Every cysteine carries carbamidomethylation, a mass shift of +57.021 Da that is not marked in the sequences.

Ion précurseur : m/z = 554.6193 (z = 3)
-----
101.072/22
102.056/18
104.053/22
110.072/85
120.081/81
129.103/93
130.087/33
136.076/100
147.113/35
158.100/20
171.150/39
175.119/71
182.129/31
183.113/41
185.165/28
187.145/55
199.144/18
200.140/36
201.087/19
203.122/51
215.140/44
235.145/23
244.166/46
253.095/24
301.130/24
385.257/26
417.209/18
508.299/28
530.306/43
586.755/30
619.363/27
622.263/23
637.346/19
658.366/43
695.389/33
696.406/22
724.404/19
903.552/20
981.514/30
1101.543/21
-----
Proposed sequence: QVPVHDYQFYPLR
Certainty: 0.90
PTMs: none; Formula: C79H112N20O20; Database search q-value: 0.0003; Residues the ladder does not order: Q1-H5, D6-Q8, F9-Y10, P11-L12
Explained peaks: 101.072 (a1), 110.072 (Imm-H), 120.081 (Imm-F), 136.076 (Imm-Y), 175.119 (y1), 200.140 (a2), 385.257 (y3), 530.306 (y4-H2O), 695.389 (y5), 1101.543 (y8)

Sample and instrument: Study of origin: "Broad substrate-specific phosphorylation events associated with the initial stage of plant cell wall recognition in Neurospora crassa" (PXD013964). Sample organism: Neurospora crassa. Recorded for this sample: strain: FGSC 2489; genotype: wild type; medium: Vogel's salts, pre-grown on 2% sucrose; treatment: cellobiose; dose: 0.5%; time: 2 minute. The proteins underwent trypsin digestion. Instrument used: Q Exactive.